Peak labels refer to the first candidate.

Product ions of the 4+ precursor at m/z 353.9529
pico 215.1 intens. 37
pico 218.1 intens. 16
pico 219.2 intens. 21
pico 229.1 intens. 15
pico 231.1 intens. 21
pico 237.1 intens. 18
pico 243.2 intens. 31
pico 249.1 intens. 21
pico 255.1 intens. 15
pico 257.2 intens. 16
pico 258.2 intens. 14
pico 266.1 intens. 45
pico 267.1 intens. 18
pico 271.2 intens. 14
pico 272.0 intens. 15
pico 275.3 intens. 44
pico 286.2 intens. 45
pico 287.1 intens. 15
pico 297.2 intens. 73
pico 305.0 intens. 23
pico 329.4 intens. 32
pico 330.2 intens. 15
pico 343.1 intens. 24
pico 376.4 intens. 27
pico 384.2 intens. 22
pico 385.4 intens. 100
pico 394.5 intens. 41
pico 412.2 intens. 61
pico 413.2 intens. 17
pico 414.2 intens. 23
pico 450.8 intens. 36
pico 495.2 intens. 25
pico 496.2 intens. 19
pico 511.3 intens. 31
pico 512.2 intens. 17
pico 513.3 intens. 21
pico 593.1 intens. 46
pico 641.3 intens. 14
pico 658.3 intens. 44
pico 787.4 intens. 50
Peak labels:
ion	m/z
y2 +KK	275.3
y3 +H	412.2
y4 +V	511.3
y5 +F	658.3
y6 +E	787.4
y6(2+)	394.5
y7(2+) +I	450.8
b3 +GLD	286.2
b6 +VGA	513.3
y5-17	641.3
b6-18	495.2
a5	414.2
b6(2+) or y2-18	257.2
y3 iso1	413.2
Proposed sequence: GLDVGAIEFVHKK
Conf.: secure
Modifications: none
Calculated mass: 1411.7823 Da
Precursor error: +0.1 ppm
Share of listed intensity explained: 40%
Cleavages seen: 7 of 12
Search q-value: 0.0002
Taxon: Bacillus subtilis
Observed mass: 1411.782 Da
Stretches of unproven order: G1-D3, V4-A6

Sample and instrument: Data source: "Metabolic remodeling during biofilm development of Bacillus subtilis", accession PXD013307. Origin (species): Bacillus subtilis subsp. subtilis NCIB 3610 = ATCC 6051 = DSM 10. Conditions of this sample: strain: NCIB 3610; material: pellicle biofilm cells; time: 32 h. Digestion protease: trypsin. The fragmentation method was HCD. Low-resolution MS/MS; allow 0.5 m/z on fragment masses.